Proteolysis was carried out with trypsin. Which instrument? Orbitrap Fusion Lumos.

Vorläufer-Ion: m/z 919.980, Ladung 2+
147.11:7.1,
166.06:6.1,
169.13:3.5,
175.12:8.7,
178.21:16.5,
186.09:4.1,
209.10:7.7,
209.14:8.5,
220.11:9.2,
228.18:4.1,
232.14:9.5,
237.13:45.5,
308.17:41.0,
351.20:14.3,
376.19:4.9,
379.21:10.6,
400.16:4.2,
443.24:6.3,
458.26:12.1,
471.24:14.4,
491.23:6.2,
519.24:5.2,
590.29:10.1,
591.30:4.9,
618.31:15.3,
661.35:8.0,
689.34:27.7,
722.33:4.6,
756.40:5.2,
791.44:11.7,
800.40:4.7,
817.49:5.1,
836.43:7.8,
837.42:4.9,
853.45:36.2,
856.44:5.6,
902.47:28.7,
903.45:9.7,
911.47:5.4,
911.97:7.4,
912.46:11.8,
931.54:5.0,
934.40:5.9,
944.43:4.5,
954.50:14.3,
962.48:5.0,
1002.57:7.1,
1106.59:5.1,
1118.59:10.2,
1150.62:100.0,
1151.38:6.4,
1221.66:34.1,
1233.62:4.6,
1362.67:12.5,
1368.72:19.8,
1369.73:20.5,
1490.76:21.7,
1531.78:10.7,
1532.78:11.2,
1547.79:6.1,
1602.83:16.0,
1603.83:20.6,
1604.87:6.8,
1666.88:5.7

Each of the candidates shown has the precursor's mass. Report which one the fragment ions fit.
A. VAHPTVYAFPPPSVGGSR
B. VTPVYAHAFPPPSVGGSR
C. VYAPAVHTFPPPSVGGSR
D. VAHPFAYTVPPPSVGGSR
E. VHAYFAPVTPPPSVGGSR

Option E, VHAYFAPVTPPPSVGGSR. Ion types: b and y; matched: 6 for A, 4 for B, 4 for C, 6 for D and 15 for E.

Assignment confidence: 0.99
Peak assignments:
175.12	y1
376.19	y4
756.40	y8
853.45	y9
954.50	y10
1150.62	y12
1221.66	y13
1368.72	y14
1531.78	y15
1602.83	y16
237.13	b2
308.17	b3
471.24	b4
618.31	b5
689.34	b6
836.43	y9-NH3
209.14	a2
443.24	a4
661.35	a6
911.47	parent-NH3^2
209.10	HA internal
911.97	parent-NH3^2 M+1
912.46	parent-NH3^2 M+2
1369.73	y14 M+1
1532.78	y15 M+1
1603.83	y16 M+1